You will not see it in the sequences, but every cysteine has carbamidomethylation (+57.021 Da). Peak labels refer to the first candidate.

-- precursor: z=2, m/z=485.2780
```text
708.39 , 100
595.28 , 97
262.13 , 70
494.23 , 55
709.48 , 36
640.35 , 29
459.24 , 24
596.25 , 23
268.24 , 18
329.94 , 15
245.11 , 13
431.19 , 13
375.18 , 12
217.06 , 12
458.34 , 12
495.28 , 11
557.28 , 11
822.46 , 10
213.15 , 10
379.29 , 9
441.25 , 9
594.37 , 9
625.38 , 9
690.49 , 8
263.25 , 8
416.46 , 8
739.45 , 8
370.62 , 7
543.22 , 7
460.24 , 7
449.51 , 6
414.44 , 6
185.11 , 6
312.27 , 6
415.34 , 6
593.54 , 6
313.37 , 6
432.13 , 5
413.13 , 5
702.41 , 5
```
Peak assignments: 268.24 y2; 494.23 y4; 595.28 y5; 708.39 y6; 822.46 y7; 262.13 b2; 375.18 b3; 702.41 b6; 379.29 y3-H2O; 690.49 y6-H2O; 245.11 b2-NH3; 459.24 b4-NH3; 460.24 b4-NH3+i; 495.28 y4+i; 596.25 y5+i; 709.48 y6+i
Likeliest peptide: FNITPEIK[Label:13C(6)15N(2)], 0.99
Mods: a heavy SILAC label on K8
Calculated monoisotopic mass: 968.5422 Da
Explained intensity: 69%
From protein: Carnitine O-acetyltransferase (CRAT, P43155)

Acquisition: Sample origin: Homo sapiens. Experimental condition: strain: RPE-1; material: cell lysate; extract: GFP nanotrap immunoprecipitation; silac channels: GFP (light), GFP-SNX3 (medium), GFP-SNX12 (heavy). Digestion: trypsin. Instrument and fragmentation method: LTQ Orbitrap Velos, CID. Fragment tolerance: 0.5 m/z.